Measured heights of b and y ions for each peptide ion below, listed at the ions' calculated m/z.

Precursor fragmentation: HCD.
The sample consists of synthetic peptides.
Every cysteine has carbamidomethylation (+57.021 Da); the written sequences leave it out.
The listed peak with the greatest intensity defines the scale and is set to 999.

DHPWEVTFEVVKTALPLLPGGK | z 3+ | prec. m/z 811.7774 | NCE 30
147.113	38	y1
204.134	41	y2
253.093	999	b2
261.156	51	y3
341.218	17	y7^2
350.146	32	b3
358.208	841	y4
471.293	70	y5
547.850	62	y11^2
571.251	49	b9^2
620.785	16	b10^2
665.268	47	b5
681.429	263	y7
764.336	53	b6
794.513	68	y8
820.409	20	b14^2
865.384	22	b7
865.551	84	y9
876.951	22	b15^2
885.032	34	y17^2
949.554	45	y18^2
966.598	176	y10
982.020	22	b17^2
1012.452	35	b8
1038.562	30	b18^2
1042.593	60	y19^2
1091.120	383	y20^2
1094.693	71	y11
1141.495	108	b9
1193.762	36	y12
1240.563	64	b10
1339.632	85	b11
1421.873	19	y14

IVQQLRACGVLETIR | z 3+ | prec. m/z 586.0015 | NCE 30
175.119	88	y1
213.160	103	b2
341.218	16	b3
389.251	63	y3
518.293	68	y4
587.822	190	y10^2
631.377	85	y5
644.364	154	y11^2
708.393	281	y12^2
772.422	999	y13^2
787.467	36	y7
821.956	309	y14^2
1026.551	12	b9

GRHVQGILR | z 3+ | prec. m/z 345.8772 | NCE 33
175.119	509	y1
176.098	205	b3^2
214.130	659	b2
225.632	18	b4^2
288.203	290	y2
289.662	34	b5^2
318.172	44	b6^2
351.189	999	b3
401.287	85	y3
450.257	227	b4
458.309	678	y4
578.316	16	b5
586.367	297	y5
635.337	51	b6
685.436	31	y6

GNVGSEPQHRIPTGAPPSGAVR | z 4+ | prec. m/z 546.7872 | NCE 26
172.072	261	b2
175.119	15	y1
271.140	58	b3
274.187	11	y2
293.669	56	y6^2
328.162	8	b4
342.195	630	y7^2
345.224	13	y3
402.246	87	y4
477.576	4	b14^3
489.278	168	y5
501.255	17	b15^3
505.275	16	y11^2
515.287	4	y15^3
533.606	16	b16^3
544.236	6	b6
547.638	77	y16^3
565.957	5	b17^3
586.331	484	y6
588.299	35	b11^2
590.652	5	y17^3
594.968	3	b18^3
619.662	46	y18^3
636.826	4	b12^2
638.670	646	y19^3
639.867	17	y13^2
671.692	302	y20^3
683.383	93	y7
687.350	14	b13^2
708.397	21	y14^2
715.860	60	b14^2
751.379	999	b15^2
754.421	4	y8
772.426	5	y15^2
799.905	12	b16^2
811.442	9	y9
820.953	43	y16^2
891.948	4	b18^2
912.490	6	y10
1009.543	14	y11
1175.592	12	b11

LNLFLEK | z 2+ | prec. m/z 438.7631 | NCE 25
147.113	150	y1
228.134	711	b2
268.658	4	y4^2
276.155	181	y2
325.200	31	y5^2
341.218	110	b3
382.221	12	y6^2
389.239	418	y3
488.287	48	b4
536.308	523	y4
649.392	999	y5
730.413	5	b6
763.435	742	y6

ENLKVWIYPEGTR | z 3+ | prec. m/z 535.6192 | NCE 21
175.119	3	y1
244.093	11	b2
280.145	454	y5^2
333.188	36	y3
357.177	9	b3
361.677	206	y6^2
385.713	12	b6^2
418.219	2	y7^2
442.255	42	b7^2
462.231	53	y4
511.259	2	y8^2
523.787	66	b8^2
559.283	999	y5
584.340	10	b5
624.840	16	y10^2
681.382	26	y11^2
722.347	130	y6
738.404	7	y12^2
770.420	67	b6
835.431	15	y7
883.504	254	b7
1046.567	69	b8

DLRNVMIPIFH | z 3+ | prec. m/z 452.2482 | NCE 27
156.077	617	y1
257.145	499	y4^2
299.669	129	b5^2
303.145	469	y2
365.189	55	b6^2
416.229	104	y3
499.262	50	b4
513.282	999	y4
598.331	579	b5
626.366	165	y5
729.371	927	b6
842.455	175	b7

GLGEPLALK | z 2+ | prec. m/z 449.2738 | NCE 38
147.113	349	y1
171.113	568	b2
228.134	246	b3
260.197	334	y2
271.189	45	y5^2
331.234	550	y3
357.177	9	b4
364.221	6	y7^2
444.318	133	y4
541.371	999	y5
670.413	36	y6
727.435	423	y7

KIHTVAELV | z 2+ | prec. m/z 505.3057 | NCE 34
118.086	541	y1
231.170	505	y2
240.650	13	b4^2
242.186	34	b2
290.184	32	b5^2
325.703	184	b6^2
360.213	9	y3
379.245	141	b3
390.224	578	b7^2
446.766	205	b8^2
480.293	64	b4
579.361	163	b5
650.398	190	b6
768.425	20	y7
779.441	999	b7
892.525	260	b8

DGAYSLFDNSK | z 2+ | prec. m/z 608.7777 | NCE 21
147.113	20	y1
173.056	241	b2
234.145	29	y2
244.093	732	b3
348.188	51	y3
405.703	5	y7^2
407.156	214	b4
463.215	153	y4
487.235	241	y8^2
494.188	112	b5
522.753	68	y9^2
551.264	11	y10^2
607.272	75	b6
610.283	490	y5
723.367	334	y6
754.341	50	b7
810.399	999	y7
869.368	12	b8
973.463	613	y8
983.411	10	b9
1044.500	34	y9
1070.443	8	b10